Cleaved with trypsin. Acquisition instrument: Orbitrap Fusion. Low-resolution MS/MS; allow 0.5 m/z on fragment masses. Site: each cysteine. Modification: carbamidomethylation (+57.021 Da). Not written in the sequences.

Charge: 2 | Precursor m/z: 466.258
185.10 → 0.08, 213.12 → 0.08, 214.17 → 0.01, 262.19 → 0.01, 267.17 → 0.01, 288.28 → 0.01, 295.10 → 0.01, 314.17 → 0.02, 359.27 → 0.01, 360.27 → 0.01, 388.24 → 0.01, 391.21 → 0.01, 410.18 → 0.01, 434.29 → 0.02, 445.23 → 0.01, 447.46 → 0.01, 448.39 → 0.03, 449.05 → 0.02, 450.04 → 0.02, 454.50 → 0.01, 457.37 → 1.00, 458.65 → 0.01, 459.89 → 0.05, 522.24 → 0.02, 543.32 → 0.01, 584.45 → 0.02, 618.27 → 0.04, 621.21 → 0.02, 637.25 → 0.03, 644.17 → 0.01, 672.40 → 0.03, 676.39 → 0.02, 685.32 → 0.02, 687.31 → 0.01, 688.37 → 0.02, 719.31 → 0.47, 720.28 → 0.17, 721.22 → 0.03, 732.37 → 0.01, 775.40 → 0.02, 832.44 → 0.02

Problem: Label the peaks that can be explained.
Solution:
185.10	a2
213.12	b2
457.37	p-H2O(2+)
618.27	y5
719.31	y6
720.28	y6 13C

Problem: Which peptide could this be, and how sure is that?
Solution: VLTDLQDK - probable

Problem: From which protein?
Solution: adenylate kinase (KP509_13G038800, A0A8T2TKA4), residues 287 to 294.

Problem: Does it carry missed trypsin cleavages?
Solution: None were missed.